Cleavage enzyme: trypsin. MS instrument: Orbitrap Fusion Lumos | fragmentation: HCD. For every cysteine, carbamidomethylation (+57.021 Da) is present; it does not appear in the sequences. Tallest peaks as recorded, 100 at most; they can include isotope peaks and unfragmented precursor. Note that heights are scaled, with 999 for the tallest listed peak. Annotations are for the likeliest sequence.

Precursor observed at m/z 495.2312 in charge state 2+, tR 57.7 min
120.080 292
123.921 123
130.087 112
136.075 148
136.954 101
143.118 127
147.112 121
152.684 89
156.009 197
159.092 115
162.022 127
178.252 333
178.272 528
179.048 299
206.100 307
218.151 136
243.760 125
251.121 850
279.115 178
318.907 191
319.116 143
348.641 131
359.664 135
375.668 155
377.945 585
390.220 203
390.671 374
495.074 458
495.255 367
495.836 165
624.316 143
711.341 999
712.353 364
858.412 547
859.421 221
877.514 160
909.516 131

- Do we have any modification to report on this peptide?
  No.

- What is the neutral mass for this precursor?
  The neutral mass is 988.448 Da, from (m/z − 1.00728) × 2.

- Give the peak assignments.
  711.341 -> y6, 251.121 -> a2, 858.412 -> y7, 120.080 -> imm F, 859.421 -> y7 isotope, 390.220 -> y3, 279.115 -> b2, 136.075 -> imm Y, 624.316 -> y5, 147.112 -> y1, 159.092 -> imm W, 130.087 -> y1-NH3

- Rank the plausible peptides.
  MFSYAGWK, 99%

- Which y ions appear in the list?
  y1, y3, y5, y6 and y7.